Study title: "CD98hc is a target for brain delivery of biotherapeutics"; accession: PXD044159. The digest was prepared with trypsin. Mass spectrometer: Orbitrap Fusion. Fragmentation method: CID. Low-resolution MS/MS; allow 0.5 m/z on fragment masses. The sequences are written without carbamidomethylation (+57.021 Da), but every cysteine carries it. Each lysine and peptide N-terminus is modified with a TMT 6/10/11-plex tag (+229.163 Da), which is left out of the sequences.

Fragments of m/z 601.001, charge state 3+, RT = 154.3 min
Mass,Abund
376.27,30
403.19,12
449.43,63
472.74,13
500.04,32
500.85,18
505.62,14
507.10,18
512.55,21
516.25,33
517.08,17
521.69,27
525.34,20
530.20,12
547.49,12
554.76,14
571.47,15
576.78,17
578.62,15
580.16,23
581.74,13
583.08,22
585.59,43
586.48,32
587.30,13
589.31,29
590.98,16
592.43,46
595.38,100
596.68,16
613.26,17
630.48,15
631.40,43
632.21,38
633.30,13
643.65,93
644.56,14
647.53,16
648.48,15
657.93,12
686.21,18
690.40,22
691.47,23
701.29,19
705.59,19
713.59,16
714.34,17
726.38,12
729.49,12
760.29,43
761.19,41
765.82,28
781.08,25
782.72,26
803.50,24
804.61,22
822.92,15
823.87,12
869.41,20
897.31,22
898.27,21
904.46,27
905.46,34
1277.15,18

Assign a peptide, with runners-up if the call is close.
LISFLTHEDIMPR 0.99

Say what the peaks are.
403.19 [y3], 449.43 [y7++], 500.04 [y8++], 516.25 [y4], 525.34 [b3-H2O], 576.78 [b8-H2O++], 585.59 [b8++], 613.26 [y5-H2O], 631.40 [y5], 643.65 [b9++], 690.40 [b4], 760.29 [y6], 803.50 [b5], 897.31 [y7], 904.46 [b6]

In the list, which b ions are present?
b4, b5, b6, b8 and b9.